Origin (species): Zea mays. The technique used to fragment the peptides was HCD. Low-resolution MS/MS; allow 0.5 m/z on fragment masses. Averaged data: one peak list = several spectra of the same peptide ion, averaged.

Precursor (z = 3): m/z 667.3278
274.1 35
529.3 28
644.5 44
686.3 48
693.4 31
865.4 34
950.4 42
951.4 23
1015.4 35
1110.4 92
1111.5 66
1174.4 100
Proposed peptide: ISAADIAAIC[Carbamidomethyl]QEAGM[Oxidation]HAVR
Confidence: 0.90
Modifications: carbamidomethylation on C10 and oxidation on M15
Chemical formula: C82H138N26O28S2
Monoisotopic mass: 1998.9615 Da
Order not fixed by the main ion series: I1-A3, A4-A8, C10-A13, G14-A17, V18-R19
Matched peaks: 274.1 = y2 | 644.5 = y11++ | 686.3 = y6 | 865.4 = y16++ | 1174.4 = y10